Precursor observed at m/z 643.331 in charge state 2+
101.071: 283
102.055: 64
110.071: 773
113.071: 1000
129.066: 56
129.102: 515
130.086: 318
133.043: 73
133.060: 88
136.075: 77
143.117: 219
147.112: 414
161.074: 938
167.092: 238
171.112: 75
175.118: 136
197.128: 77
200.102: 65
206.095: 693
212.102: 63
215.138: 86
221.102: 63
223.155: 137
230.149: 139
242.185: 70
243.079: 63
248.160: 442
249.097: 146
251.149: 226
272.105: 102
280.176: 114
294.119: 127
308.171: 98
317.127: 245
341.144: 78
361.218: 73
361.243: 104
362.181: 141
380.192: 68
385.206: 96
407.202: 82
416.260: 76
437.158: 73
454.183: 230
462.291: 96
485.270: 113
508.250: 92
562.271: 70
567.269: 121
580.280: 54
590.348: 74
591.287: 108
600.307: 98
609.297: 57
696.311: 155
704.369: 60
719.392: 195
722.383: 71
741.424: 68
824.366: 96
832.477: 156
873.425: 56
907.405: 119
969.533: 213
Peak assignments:
imm(Q) 101.071
imm(E) 102.055
imm(H) 110.071
y1-H2O 129.102
y1-NH3 130.086
y1 147.112
a1 161.074
int(TL-H2O) 197.128
int(TL) 215.138
int(HL-CO) 223.155
y2-H2O 230.149
y2 248.160
int(HL) 251.149
b2 317.127
y3 361.243
int(HLE-H2O) 362.181
int(HLE) 380.192
b3-NH3 437.158
b3 454.183
y4 462.291
y8²⁺ 485.270
int(QHLE) 508.250
b4 567.269
y5 590.348
b5 696.311
y6 719.392
b6 824.366
y7 832.477
b7-H2O 907.405
y8 969.533
Putative IDs:
* [Carbamidomethyl]-MQHLEQTLTK (0.65)
* M[Carbamidomethyl]QHLEQTLTK (0.05)

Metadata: In terms of species, the sample is from Rattus norvegicus. Conditions of this sample: method: nanoLC-MS/MS, data-dependent acquisition, label-free. Digest: trypsin.